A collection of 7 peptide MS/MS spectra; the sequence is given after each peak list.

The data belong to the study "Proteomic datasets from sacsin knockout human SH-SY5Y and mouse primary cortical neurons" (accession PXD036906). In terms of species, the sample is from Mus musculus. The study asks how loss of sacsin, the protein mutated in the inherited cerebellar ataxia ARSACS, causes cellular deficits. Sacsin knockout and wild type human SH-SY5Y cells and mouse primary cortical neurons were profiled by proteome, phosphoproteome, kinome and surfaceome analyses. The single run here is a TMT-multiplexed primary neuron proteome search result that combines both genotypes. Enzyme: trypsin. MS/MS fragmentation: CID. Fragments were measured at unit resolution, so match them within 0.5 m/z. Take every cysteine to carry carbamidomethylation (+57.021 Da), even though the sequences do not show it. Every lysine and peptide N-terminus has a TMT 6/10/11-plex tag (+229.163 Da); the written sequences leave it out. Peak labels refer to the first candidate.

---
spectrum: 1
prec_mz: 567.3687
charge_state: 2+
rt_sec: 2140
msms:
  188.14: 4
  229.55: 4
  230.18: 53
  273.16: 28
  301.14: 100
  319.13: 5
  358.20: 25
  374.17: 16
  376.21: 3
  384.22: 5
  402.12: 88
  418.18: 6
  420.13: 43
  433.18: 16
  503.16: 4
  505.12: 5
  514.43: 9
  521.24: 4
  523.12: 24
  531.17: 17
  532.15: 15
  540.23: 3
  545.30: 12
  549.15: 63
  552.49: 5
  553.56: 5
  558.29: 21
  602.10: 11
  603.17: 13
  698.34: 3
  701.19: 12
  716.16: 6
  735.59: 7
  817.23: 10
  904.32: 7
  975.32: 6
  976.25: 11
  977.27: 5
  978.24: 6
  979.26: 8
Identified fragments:
| m/z | ion |
|---|---|
| 376.21 | y1+ |
| 433.18 | y2+ |
| 603.17 | y4+ |
| 716.16 | y5+ |
| 817.23 | y6+ |
| 418.18 | b2+ |
| 531.17 | b3+ |
| 602.10 | b4+ |
| 701.19 | b5+ |
| 358.20 | y1-H2O+ |
| 698.34 | y5-H2O+ |
| 503.16 | a3+ |
| 558.29 | parent-H2O++ |
Rank 1: STLAVGK - 90%
Matched intensity: 22%
Neutral mass: 1132.723 Da
Order not shown by the fragments: none

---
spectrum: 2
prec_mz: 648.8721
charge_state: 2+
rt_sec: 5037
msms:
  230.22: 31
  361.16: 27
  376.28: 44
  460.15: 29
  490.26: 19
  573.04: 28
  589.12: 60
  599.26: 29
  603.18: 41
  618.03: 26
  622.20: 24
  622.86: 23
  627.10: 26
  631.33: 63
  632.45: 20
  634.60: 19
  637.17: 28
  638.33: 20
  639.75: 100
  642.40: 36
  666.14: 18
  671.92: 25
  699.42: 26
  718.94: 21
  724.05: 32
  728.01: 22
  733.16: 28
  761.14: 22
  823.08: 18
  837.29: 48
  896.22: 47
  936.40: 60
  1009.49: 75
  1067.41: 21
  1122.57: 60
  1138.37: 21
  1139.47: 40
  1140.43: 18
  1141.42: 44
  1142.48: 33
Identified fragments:
| m/z | ion |
|---|---|
| 724.05 | y5+ |
| 837.29 | y6+ |
| 936.40 | y7+ |
| 361.16 | b1+ |
| 460.15 | b2+ |
| 573.04 | b3+ |
| 733.16 | b4+ |
| 896.22 | b5+ |
| 1009.49 | b6+ |
| 1122.57 | b7+ |
| 639.75 | parent-H2O++ |
Rank 1: MVLCYLIR - 99%
Matched intensity: 39%
Neutral mass: 1295.730 Da
Order not shown by the fragments: none

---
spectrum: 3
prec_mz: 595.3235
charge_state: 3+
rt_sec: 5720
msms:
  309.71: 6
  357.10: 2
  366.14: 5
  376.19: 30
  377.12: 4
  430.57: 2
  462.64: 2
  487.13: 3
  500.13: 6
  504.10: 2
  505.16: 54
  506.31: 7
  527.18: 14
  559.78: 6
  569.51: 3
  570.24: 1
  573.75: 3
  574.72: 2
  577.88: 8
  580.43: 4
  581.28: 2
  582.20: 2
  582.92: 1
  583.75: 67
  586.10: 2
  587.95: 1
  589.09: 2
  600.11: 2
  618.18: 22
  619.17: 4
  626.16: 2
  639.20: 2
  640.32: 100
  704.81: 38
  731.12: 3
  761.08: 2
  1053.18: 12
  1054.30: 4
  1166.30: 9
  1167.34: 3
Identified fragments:
| m/z | ion |
|---|---|
| 376.19 | y1+ |
| 505.16 | y2+ |
| 618.18 | y3+ |
| 309.71 | y3++ |
| 731.12 | y4+ |
| 366.14 | y4++ |
| 462.64 | b5++ |
| 1053.18 | b6+ |
| 527.18 | b6++ |
| 1166.30 | b7+ |
| 583.75 | b7++ |
| 640.32 | b8++ |
| 704.81 | b9++ |
| 487.13 | y2-H2O+ |
| 600.11 | y3-H2O+ |
| 377.12 | y1+ isotope |
| 506.31 | y2+ isotope |
| 619.17 | y3+ isotope |
| 1054.30 | b6+ isotope |
| 1167.34 | b7+ isotope |
Rank 1: LEECYEIIEK - 99%
Matched intensity: 88%
Neutral mass: 1782.949 Da
Order not shown by the fragments: L1-Y5

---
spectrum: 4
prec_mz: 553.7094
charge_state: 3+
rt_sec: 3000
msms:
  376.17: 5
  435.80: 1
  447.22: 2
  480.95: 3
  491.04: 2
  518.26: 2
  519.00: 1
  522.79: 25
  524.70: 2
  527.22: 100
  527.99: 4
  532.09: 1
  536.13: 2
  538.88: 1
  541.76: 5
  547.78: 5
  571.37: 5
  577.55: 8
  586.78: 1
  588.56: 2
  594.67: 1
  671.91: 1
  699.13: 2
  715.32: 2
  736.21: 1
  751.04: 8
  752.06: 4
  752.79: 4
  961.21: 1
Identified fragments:
| m/z | ion |
|---|---|
| 376.17 | y1+ |
| 480.95 | y4++ |
| 547.78 | parent-H2O+++ |
Rank 1: SAVLVNLKK - 90%
Matched intensity: 7%
Neutral mass: 1658.106 Da
Order not shown by the fragments: S1-V5, N6-K8

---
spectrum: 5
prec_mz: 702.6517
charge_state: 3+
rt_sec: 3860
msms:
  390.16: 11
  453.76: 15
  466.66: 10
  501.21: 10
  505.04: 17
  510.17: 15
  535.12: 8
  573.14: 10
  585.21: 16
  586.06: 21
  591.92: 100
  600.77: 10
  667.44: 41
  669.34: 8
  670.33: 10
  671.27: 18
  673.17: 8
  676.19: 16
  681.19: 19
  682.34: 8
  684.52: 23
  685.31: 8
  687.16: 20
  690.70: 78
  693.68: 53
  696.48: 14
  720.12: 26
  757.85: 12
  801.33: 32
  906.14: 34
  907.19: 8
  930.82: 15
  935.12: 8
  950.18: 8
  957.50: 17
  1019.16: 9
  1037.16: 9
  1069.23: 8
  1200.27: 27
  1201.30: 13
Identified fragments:
| m/z | ion |
|---|---|
| 390.16 | y4+ |
| 505.04 | y5+ |
| 591.92 | y6+ |
| 720.12 | y7+ |
| 906.14 | y8+ |
| 453.76 | y8++ |
| 1069.23 | y9+ |
| 535.12 | y9++ |
| 673.17 | y12++ |
| 950.18 | b7+ |
| 1037.16 | b8+ |
| 1200.27 | b9+ |
| 600.77 | b9++ |
| 693.68 | b10++ |
| 757.85 | b11++ |
| 801.33 | b12++ |
| 930.82 | b15++ |
| 510.17 | b8-H2O++ |
| 957.50 | b16-H2O++ |
| 696.48 | parent-H2O+++ |
| 907.19 | y8+ isotope |
| 1201.30 | b9+ isotope |
Rank 1: MTNGETSSYWQSDGSAR - 99%
Matched intensity: 58%
Neutral mass: 2104.933 Da
Order not shown by the fragments: M1-E5, T6-S7, G14-S15, A16-R17

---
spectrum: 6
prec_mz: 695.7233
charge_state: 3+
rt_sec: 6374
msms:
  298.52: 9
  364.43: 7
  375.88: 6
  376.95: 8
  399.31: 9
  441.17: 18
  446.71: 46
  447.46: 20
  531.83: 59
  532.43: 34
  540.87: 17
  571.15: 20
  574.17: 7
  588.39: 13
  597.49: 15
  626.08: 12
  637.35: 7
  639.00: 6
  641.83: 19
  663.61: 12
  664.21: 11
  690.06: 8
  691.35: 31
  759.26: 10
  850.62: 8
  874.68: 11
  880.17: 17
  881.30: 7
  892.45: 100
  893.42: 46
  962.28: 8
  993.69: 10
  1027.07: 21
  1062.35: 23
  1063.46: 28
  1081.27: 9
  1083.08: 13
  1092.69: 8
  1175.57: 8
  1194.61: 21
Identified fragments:
| m/z | ion |
|---|---|
| 399.31 | y3+ |
| 892.45 | y8+ |
| 446.71 | y8++ |
| 298.52 | y8+++ |
| 1092.69 | y10+ |
| 880.17 | b5+ |
| 993.69 | b6+ |
| 540.87 | b7++ |
| 597.49 | b8++ |
| 441.17 | b2-H2O+ |
| 1062.35 | b7-H2O+ |
| 1063.46 | b7-NH3+ |
| 1175.57 | b8-H2O+ |
| 588.39 | b8-H2O++ |
| 881.30 | b5+ isotope |
| 893.42 | y8+ isotope |
Rank 1: TQYEEISIPVALLSHR - 90%
Matched intensity: 50%
Neutral mass: 2084.148 Da
Order not shown by the fragments: T1-E5, P9-L13, S14-R16

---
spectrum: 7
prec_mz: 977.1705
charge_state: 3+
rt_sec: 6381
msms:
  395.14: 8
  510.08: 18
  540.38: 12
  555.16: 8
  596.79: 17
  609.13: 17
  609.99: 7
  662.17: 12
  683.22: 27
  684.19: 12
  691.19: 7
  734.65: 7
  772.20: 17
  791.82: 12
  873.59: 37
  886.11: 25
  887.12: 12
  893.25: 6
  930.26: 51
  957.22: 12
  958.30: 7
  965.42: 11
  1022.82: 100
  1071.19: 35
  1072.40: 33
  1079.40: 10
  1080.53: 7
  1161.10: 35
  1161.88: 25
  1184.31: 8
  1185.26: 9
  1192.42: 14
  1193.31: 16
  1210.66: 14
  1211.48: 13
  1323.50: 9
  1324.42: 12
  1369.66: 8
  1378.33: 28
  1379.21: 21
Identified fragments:
| m/z | ion |
|---|---|
| 395.14 | y3+ |
| 510.08 | y4+ |
| 609.13 | y5+ |
| 772.20 | y6+ |
| 886.11 | y7+ |
| 957.22 | y8+ |
| 1071.19 | y9+ |
| 1184.31 | y10+ |
| 555.16 | b3+ |
| 683.22 | b4+ |
| 893.25 | b6+ |
| 1192.42 | b9+ |
| 596.79 | b9++ |
| 1323.50 | b10+ |
| 662.17 | b10++ |
| 691.19 | b11++ |
| 734.65 | b12++ |
| 791.82 | b13++ |
| 873.59 | b14++ |
| 930.26 | b15++ |
| 1022.82 | b17++ |
| 1161.10 | b19++ |
| 1210.66 | b20++ |
| 1378.33 | b23++ |
| 1079.40 | b8+ or b18++ |
| 609.99 | y5+ isotope |
| 684.19 | b4+ isotope |
| 887.12 | y7+ isotope |
| 958.30 | y8+ isotope |
Rank 1: VILQPLEGIMGSDYINANYVDGYR - 99%
Matched intensity: 77%
Neutral mass: 2928.490 Da
Order not shown by the fragments: V1-L3, P5-L6, E7-I9, G22-Y23